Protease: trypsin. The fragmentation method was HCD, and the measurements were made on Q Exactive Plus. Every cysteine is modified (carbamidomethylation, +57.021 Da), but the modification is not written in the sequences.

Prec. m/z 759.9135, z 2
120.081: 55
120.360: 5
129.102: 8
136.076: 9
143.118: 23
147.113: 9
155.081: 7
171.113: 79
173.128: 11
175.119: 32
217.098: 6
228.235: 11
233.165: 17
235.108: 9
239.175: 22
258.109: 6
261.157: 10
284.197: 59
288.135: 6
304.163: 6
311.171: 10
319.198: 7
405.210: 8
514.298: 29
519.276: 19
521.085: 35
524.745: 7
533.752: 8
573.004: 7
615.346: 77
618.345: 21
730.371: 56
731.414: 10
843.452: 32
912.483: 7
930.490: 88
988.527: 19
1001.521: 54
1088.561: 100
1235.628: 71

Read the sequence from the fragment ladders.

Neutral precursor mass: 1517.812 Da, from m/z 759.9135 at charge 2+.

With water plus a proton (19.018) as the starting point, the y ladder from the C-terminus reads:
y1 175.119: +156.101 = R
y2 304.163: +129.044 = E
y4 514.298: +210.135 = a gap (could be L/I + P, in either order)
y5 615.346: +101.048 = T
y6 730.371: +115.025 = D
y7 843.452: +113.081 = L/I
y8 930.490: +87.038 = S
y9 1001.521: +71.031 = A
y10 1088.561: +87.040 = S
y11 1235.628: +147.067 = F
MH+ - last y ion: 283.19 = a gap (residues unknown)

b ions in order from the N-terminus, measured from a proton (1.007):
b2 171.113: +170.106 = a gap (could be A + V, or G + L/I, in either order)
b3 284.197: +113.084 = L/I

That gives [170.106 Da]LFSASLDT[210.135 Da]ER; these steps do not settle the rest. Mass does not tell L from I, so L stands for either.

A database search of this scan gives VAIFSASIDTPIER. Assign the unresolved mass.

Gap 170.106 -> VA (170.106)
Gap 210.135 -> PI (210.137)
Total: 1517.809 Da calculated, 1517.812 Da from the precursor.

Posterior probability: 0.99
Marked peaks: 120.081 = immonium F | 143.118 = a_2 | 171.113 = b_2 | 175.119 = y_1 | 217.098 = int FS-18 | 233.165 = int IF-28 | 235.108 = int FS | 261.157 = int IF | 284.197 = b_3 | 304.163 = y_2 | 514.298 = y_4 | 615.346 = y_5 | 730.371 = y_6 | 843.452 = y_7 | 912.483 = y_8-18 | 930.490 = y_8 | 1001.521 = y_9 | 1088.561 = y_10 | 1235.628 = y_11